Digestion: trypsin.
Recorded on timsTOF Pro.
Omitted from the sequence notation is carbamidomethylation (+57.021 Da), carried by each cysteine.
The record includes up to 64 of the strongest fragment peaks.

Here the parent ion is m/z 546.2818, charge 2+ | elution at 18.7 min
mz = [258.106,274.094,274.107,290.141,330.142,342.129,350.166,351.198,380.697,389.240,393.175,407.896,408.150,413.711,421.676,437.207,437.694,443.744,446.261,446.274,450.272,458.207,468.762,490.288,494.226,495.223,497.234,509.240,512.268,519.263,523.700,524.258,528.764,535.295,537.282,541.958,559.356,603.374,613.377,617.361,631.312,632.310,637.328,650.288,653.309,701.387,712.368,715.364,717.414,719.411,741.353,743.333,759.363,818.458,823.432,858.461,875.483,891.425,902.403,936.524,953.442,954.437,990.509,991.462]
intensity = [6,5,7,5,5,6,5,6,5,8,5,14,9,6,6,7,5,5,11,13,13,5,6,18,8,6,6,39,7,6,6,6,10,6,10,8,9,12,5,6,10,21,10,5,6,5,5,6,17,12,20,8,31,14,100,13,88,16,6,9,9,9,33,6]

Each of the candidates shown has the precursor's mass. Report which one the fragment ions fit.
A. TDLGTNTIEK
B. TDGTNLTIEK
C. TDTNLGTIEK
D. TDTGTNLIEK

B, that is, TDGTNLTIEK.

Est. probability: 99%
Ions assigned: b3+ at 274.107; y3+ at 389.240; y4+ at 490.288; parent-H2O++ at 537.282; y5+ at 603.374; y6+ at 717.414; y7+ at 818.458; y8-NH3+ at 858.461; y8+ at 875.483; y9+ at 990.509